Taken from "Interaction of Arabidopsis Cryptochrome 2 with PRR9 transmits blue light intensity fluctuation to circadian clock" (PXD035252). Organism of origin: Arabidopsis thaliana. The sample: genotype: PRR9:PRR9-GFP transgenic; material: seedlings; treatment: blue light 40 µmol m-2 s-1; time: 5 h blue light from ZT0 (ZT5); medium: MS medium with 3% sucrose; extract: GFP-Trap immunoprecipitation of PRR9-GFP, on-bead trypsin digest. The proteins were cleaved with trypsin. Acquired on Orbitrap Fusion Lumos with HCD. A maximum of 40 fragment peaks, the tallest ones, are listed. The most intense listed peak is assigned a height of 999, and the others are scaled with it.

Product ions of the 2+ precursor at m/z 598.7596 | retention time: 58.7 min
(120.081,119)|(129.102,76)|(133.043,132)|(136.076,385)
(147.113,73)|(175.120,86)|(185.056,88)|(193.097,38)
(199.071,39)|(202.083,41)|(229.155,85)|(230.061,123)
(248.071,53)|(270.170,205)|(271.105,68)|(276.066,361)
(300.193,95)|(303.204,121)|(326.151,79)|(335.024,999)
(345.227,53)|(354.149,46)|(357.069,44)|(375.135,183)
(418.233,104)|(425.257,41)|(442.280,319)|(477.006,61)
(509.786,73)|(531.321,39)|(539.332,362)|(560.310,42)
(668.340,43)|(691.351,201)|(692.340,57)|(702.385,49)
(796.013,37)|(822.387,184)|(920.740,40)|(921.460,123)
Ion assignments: y1 = 147.113, y3 = 303.204, y4 = 418.233, y5 = 531.321, y6 = 691.351, y7 = 822.387, y8 = 921.460, b2 = 276.066, b3 = 375.135, y1-H2O = 129.102, y2-NH3 = 229.155, a1 = 133.043, a2 = 248.071
Assignment: C[Carbamidomethyl]DVMC[Carbamidomethyl]IDGVK, probability 0.99
Formula: C47H81N13O17S3
Matched intensity: 32%
Cleavages seen: 7 of 9
Measured neutral mass: 1195.505 Da
Residues the ladder does not order: C1-D2, G8-V9